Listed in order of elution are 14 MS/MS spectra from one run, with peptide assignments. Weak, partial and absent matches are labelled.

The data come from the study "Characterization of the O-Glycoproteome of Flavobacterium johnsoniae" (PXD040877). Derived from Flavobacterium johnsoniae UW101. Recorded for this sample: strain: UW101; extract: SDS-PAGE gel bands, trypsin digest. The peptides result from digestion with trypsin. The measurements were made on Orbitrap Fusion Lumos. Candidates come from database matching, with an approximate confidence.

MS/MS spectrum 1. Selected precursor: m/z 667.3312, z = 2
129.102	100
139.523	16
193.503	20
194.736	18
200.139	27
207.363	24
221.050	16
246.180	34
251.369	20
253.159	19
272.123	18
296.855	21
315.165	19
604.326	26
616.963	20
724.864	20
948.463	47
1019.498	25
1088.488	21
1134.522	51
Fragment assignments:
129.10: y1-H2O
200.14: b2
246.18: y2
315.17: b3
604.33: y6
948.46: y9
1019.50: y10
1088.49: b11
1134.52: y11
Best candidate: AKDATQN[Deamidated]AATDVK
Confidence: likely
Next best: AKDATQ[Deamidated]NAATDVK (unlikely)
Species: Flavobacterium johnsoniae

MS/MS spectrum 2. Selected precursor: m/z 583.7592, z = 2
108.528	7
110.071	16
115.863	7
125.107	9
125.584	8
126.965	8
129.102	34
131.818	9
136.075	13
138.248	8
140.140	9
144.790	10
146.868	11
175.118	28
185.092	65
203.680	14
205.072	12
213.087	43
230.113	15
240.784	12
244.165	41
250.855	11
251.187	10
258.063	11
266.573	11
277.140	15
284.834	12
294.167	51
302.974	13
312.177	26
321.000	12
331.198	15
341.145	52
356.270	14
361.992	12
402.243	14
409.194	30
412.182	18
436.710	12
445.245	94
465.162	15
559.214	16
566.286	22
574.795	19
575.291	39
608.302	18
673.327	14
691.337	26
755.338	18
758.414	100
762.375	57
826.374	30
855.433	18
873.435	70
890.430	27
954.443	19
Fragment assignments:
129.10: y1-H2O
136.08: Y immonium
185.09: a2
213.09: b2
244.17: y2
331.20: y3
341.15: b3
412.18: b4
559.21: b5
608.30: y5
691.34: y6-CH4SO
755.34: y6
762.38: y7-CH4SO
826.37: y7
890.43: y8-CH4SO
954.44: y8
Best candidate: [Delta:H(2)C(2)]-ADQAM[Oxidation]YNSPK
Confidence: probable
Next best: none in contention
PTMs: an acetaldehyde adduct on the N-terminus and oxidation on M5
Calculated mass: 1165.5074 Da
Mass error: -3.0 ppm
Backbone bonds with an ion: 6 of 9
Species: Flavobacterium johnsoniae

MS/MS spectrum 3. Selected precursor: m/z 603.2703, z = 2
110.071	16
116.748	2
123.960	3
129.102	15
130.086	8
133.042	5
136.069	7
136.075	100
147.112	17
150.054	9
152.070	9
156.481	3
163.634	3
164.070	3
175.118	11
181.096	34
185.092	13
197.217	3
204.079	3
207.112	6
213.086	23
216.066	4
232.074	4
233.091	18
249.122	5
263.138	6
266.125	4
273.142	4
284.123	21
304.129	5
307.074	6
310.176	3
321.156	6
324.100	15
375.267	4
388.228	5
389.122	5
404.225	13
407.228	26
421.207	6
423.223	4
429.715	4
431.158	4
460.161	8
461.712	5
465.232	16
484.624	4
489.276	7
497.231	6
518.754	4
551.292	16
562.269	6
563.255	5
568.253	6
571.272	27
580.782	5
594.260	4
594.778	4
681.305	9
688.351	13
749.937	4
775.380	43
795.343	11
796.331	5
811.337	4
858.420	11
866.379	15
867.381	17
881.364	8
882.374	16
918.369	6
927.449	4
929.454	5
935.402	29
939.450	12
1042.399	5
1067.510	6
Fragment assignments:
110.07: H immonium
175.12: y1
185.09: a2
213.09: b2
284.12: b3
404.23: y4
429.72: y8-CH4SO^2
431.16: b4
461.71: y8^2
465.23: y9-CH4SO^2
497.23: y9^2
551.29: y5
571.27: precursor-CH4SO^2
594.26: precursor-H2O^2
688.35: y6
775.38: y7
795.34: b8-CH4SO
858.42: y8-CH4SO
929.45: y9-CH4SO
Best candidate: [Delta:H(2)C(2)]-ADAM[Oxidation]SHFGTAR
Confidence: probable
Next best: none in contention
PTMs: an acetaldehyde adduct on the N-terminus and oxidation on M4
Calculated mass: 1204.5295 Da
Mass error: -2.9 ppm
Backbone bonds with an ion: 7 of 10
Species: Flavobacterium johnsoniae

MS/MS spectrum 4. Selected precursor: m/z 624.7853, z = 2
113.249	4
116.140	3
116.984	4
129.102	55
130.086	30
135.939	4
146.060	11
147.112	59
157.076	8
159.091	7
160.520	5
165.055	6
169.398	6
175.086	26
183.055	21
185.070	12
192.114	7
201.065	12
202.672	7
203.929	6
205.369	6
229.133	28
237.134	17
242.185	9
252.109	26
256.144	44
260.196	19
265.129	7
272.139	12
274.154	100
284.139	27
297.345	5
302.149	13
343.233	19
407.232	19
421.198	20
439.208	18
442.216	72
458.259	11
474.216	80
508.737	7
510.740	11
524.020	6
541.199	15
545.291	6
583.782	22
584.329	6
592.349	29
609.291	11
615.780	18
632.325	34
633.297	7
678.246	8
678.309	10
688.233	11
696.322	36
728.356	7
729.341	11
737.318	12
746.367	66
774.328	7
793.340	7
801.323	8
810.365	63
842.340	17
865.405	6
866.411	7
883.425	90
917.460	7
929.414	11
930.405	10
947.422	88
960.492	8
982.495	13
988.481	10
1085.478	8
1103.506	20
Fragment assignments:
129.10: y1-H2O
130.09: y1-NH3
147.11: y1
159.09: W immonium
175.09: a1
237.13: int(VH)
242.19: y2-H2O
252.11: int(HN)
260.20: y2
274.15: a2
284.14: b2-H2O
302.15: b2
343.23: y3-CH4SO
407.23: y3
421.20: b3-H2O
439.21: b3
442.22: y8-CH4SO^2
458.26: y4-CH4SO
474.22: y8^2
545.29: y5-CH4SO
609.29: y5
615.78: precursor-H2O^2
632.33: y6-CH4SO
678.31: y6-H2O
696.32: y6
746.37: y7-CH4SO
793.34: y7-NH3
810.37: y7
842.34: b7
883.43: y8-CH4SO
929.41: y8-H2O
930.41: y8-NH3
947.42: y8
982.50: y9-CH4SO
Best candidate: W[Oxidation]VHNSSDM[Oxidation]IK
Confidence: likely
Next best: none in contention

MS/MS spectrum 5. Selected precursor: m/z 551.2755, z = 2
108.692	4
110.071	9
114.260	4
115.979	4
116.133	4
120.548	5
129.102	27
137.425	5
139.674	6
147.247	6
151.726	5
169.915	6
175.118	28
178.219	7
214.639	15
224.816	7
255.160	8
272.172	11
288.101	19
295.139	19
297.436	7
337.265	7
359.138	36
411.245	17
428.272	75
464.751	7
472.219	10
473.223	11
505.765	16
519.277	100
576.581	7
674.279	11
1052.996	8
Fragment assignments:
175.12: y1
288.10: b2
295.14: b3-CH4SO
359.14: b3
411.25: y3-NH3
428.27: y3
464.75: y8^2
472.22: b4
519.28: precursor-CH4SO^2
674.28: b6
Best candidate: [Delta:H(2)C(2)]-M[Oxidation]NALSDPRR
Confidence: probable
Next best: none in contention
PTMs: an acetaldehyde adduct on the N-terminus and oxidation on M1
Calculated mass: 1100.5397 Da
Mass error: -2.9 ppm
Backbone bonds with an ion: 6 of 8
Species: Flavobacterium johnsoniae

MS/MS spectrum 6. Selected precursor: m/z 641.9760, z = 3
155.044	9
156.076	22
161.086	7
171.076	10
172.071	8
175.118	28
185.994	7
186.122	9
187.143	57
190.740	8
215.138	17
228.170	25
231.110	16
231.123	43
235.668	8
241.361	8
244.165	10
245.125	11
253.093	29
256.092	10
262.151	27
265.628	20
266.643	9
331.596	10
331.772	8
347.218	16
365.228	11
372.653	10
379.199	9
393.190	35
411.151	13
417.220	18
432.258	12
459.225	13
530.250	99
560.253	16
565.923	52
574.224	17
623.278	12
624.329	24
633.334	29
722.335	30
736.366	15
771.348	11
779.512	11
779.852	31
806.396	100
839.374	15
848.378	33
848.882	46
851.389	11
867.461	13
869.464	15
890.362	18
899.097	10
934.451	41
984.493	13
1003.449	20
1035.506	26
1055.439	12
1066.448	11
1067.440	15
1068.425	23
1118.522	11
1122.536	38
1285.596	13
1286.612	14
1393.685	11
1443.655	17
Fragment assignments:
175.12: y1
228.17: b2
245.13: y2-NH3
253.09: int(HN[Deamidated])
262.15: y2
265.63: y4^2
347.22: b3-H2O
365.23: b3
393.19: y3
530.25: y4
565.92: y14^3
722.34: y12^2
779.85: y13^2
806.40: y6
839.37: y14-H2O^2
848.38: y14^2
848.88: y14^2 M+1
934.45: y7
1035.51: y8
1122.54: y9
1285.60: y10
1443.66: y12
Best candidate: VKHN[Deamidated]GTYSTQYLHMSR picked at isotope +1
Confidence: probable
Next best: none in contention
PTMs: deamidation on N4
Calculated mass: 1921.9105 Da
Backbone bonds with an ion: 12 of 15
Species: Flavobacterium johnsoniae

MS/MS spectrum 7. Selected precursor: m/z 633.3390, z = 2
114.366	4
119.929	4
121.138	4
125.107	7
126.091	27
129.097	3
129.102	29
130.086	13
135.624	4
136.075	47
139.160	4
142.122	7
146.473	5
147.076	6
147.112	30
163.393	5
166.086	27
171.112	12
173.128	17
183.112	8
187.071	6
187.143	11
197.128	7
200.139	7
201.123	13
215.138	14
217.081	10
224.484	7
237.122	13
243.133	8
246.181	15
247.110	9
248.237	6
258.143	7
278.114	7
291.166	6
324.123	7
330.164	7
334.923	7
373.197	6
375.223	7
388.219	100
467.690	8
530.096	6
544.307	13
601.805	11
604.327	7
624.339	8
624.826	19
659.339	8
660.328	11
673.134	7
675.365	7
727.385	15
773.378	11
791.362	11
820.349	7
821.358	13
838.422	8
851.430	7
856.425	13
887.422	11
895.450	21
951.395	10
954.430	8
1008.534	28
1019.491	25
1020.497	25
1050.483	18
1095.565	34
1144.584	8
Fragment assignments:
129.10: y1-H2O
130.09: y1-NH3
136.08: Y immonium
147.11: y1
171.11: b1
246.18: y2
258.14: b2
373.20: b7-H2O^2
375.22: y3
604.33: y5
624.34: precursor-H2O^2
624.83: precursor-NH3^2
675.37: y6
838.42: y7
895.45: y8
1008.53: y9
1020.50: b9
1095.57: y10
Best candidate: [Acetyl]-KSLGYATQEVK
Confidence: probable
Next best: none in contention
PTMs: acetylation on the N-terminus
Calculated mass: 1264.6663 Da
Mass error: -2.3 ppm
Backbone bonds with an ion: 9 of 10
Species: Flavobacterium johnsoniae

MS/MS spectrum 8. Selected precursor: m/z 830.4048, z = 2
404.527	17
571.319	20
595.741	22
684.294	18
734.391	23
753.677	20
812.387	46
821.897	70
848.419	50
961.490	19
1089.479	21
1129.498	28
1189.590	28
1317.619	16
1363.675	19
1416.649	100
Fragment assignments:
571.32: y5
734.39: y6
812.39: b9
821.90: precursor-NH3^2
848.42: y7
1089.48: b11
1189.59: y11
1363.68: y13
1416.65: b14
Best candidate: [Delta:H(2)C(2)]-AQASSGGNINYNNVPK
Confidence: possible
Next best: none in contention

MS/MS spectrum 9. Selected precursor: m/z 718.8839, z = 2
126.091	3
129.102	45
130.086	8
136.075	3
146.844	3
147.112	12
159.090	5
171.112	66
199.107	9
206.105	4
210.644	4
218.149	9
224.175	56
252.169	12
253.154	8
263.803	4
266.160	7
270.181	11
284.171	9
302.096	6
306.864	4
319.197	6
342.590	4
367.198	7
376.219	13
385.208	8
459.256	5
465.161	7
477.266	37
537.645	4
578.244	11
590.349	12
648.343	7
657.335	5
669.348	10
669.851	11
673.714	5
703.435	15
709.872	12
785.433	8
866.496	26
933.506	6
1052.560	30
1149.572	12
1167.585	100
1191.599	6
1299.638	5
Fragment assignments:
129.10: y1-H2O
130.09: y1-NH3
136.08: Y immonium
147.11: y1
218.15: y2
252.17: b2-H2O
253.15: b2-NH3
270.18: b2
302.10: int(DGE)
319.20: y3
367.20: b3-H2O
376.22: y4
385.21: b3
459.26: y5-H2O
465.16: int(DGEY)
477.27: y5
590.35: y6
648.34: y12^2
703.44: y7
709.87: precursor-H2O^2
866.50: y8
1052.56: y10
1149.57: y11-H2O
1167.59: y11
Best candidate: [Acetyl]-VKDGEYLITGTAK
Confidence: probable
Next best: none in contention
PTMs: acetylation on the N-terminus
Calculated mass: 1435.7559 Da
Mass error: -1.8 ppm
Backbone bonds with an ion: 11 of 12
Species: Flavobacterium johnsoniae

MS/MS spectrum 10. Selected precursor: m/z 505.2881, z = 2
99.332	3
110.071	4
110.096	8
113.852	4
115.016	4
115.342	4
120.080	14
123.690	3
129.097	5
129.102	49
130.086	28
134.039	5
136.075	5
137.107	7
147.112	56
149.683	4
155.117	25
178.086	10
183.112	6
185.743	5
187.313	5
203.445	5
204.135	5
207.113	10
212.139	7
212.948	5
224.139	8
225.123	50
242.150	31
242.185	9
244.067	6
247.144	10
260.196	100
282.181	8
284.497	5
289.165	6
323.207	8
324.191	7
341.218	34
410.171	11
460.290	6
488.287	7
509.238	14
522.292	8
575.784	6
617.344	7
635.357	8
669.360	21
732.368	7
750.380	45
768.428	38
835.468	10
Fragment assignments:
120.08: F immonium
129.10: y1-H2O
130.09: y1-NH3
147.11: y1
224.14: b2-H2O
225.12: b2-NH3
242.15: b2
242.19: y2-H2O
247.14: int(VF)
260.20: y2
323.21: b3-H2O
324.19: b3-NH3
341.22: b3
410.17: int(FFD)
460.29: a4
488.29: b4
509.24: int(VFFD)
522.29: y4
617.34: b5-H2O
635.36: b5
669.36: y5
732.37: b6-H2O
750.38: b6
768.43: y6
Best candidate: [Delta:H(2)C(2)]-SKVFFDIK
Confidence: probable
Next best: none in contention
PTMs: an acetaldehyde adduct on the N-terminus
Calculated mass: 1008.5644 Da
Mass error: -2.7 ppm
Backbone bonds with an ion: 6 of 7
Species: Flavobacterium johnsoniae

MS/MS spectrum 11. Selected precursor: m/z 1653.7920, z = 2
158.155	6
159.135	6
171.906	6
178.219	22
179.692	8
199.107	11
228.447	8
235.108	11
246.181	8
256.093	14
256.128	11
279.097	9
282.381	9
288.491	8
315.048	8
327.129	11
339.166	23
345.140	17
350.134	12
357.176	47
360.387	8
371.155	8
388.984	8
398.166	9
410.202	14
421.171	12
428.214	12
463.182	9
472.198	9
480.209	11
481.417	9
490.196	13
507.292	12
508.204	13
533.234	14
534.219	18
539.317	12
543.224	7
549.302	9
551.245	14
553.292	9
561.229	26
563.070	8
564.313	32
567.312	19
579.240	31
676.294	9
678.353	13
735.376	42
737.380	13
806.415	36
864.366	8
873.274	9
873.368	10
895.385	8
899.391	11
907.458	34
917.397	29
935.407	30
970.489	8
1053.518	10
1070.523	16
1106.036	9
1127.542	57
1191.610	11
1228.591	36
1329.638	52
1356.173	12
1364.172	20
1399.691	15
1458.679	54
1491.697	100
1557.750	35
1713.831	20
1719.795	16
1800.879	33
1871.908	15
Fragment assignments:
199.11: int(PT)
235.11: int(YA)
246.18: y2
256.09: b3-H2O
256.13: int(PTG)
279.10: int(DY)
350.13: int(DYA)
357.18: int(PTGT)
421.17: int(DYAA)
480.21: a5
490.20: b5-H2O
507.29: y4
508.20: b5
551.25: a6
561.23: b6-H2O
564.31: y5
567.31: int(PTGTPI)
579.24: b6
676.29: b7
678.35: y6
735.38: y7
806.42: y8
907.46: y9
917.40: b10-H2O
935.41: b10
1070.52: y10
1127.54: y11
1228.59: y12
1329.64: y13
1364.17: y28^2
1399.69: y29^2
1458.68: y14
1557.75: y15
1713.83: y17
1800.88: y18
1871.91: y19
Best candidate: GTDYAAPTGTPISTTASGVVETTGYTAGNGNFVK picked at isotope +1
Confidence: confident
Next best: none in contention
PTMs: none
Calculated mass: 3304.5735 Da
Backbone bonds with an ion: 20 of 33
Species: Flavobacterium johnsoniae

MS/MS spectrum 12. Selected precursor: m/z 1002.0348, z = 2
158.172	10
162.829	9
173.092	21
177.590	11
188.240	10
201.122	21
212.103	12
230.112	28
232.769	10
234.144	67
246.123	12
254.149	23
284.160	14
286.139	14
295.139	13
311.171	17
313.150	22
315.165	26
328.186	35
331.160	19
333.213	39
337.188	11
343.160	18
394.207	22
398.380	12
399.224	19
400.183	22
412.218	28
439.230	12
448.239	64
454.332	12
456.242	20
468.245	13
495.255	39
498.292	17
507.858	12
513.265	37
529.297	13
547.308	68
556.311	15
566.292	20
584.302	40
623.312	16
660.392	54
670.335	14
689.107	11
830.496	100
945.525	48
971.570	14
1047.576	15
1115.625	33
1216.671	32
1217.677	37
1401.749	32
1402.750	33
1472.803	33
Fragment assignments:
173.09: b2
201.12: int(SL)
212.10: b3-H2O
230.11: b3
234.14: y2
286.14: int(IGN[Deamidated])
313.15: b4-H2O
328.19: int(IVD)
331.16: b4
333.21: y3
343.16: int(IGN[Deamidated]G)
399.22: int(N[Deamidated]GII)
400.18: b5-H2O
448.24: y4
513.27: b6-H2O
529.30: y5-H2O
547.31: y5
584.30: b7-H2O
660.39: y6
830.50: y8
945.53: y9
1115.63: y11
1216.67: y12
1217.68: y12 M+1
1401.75: y14
1402.75: y14 M+1
1472.80: y15
Best candidate: TAGTSLAGQTIGN[Deamidated]GIIVDVSK
Confidence: confident
Next best: none in contention
PTMs: deamidation on N13
Calculated mass: 2002.0583 Da
Mass error: -1.6 ppm
Backbone bonds with an ion: 14 of 20
Species: Flavobacterium johnsoniae

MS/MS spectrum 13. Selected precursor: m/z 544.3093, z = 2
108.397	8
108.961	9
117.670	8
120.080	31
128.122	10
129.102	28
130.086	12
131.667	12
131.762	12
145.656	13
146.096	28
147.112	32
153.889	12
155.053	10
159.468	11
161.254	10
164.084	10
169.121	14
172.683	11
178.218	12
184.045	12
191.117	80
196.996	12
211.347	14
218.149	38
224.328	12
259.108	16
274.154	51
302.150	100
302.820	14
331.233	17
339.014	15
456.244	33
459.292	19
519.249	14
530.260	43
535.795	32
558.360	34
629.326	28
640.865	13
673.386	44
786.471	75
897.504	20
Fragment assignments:
120.08: F immonium
129.10: y1-H2O
130.09: y1-NH3
146.10: a1
147.11: y1
218.15: y2
274.15: a2
302.15: b2
331.23: y3
456.24: int(QLDV)
459.29: y4
530.26: b4
535.80: precursor-NH3^2
558.36: y5
629.33: b5
673.39: y6
786.47: y7
897.50: y8-NH3
Best candidate: [Delta:H(2)C(2)]-FQLDVQIAK
Confidence: probable
Next best: none in contention
PTMs: an acetaldehyde adduct on the N-terminus
Calculated mass: 1086.6073 Da
Mass error: -3.0 ppm
Backbone bonds with an ion: 7 of 8
Species: Flavobacterium johnsoniae

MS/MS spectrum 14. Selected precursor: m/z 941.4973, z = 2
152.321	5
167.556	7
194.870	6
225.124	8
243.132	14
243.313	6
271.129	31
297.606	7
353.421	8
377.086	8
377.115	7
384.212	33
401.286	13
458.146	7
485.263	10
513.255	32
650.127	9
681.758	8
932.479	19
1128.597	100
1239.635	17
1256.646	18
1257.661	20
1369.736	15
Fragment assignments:
243.13: a2
271.13: b2
384.21: b3
401.29: y3
485.26: a4
513.26: b4
932.48: y8
1128.60: y10
1239.64: y11-NH3
1256.65: y11
1369.74: y12
Best candidate: [Acetyl]-IDLEIQPVSNSQDLLR
Confidence: possible
Next best: none in contention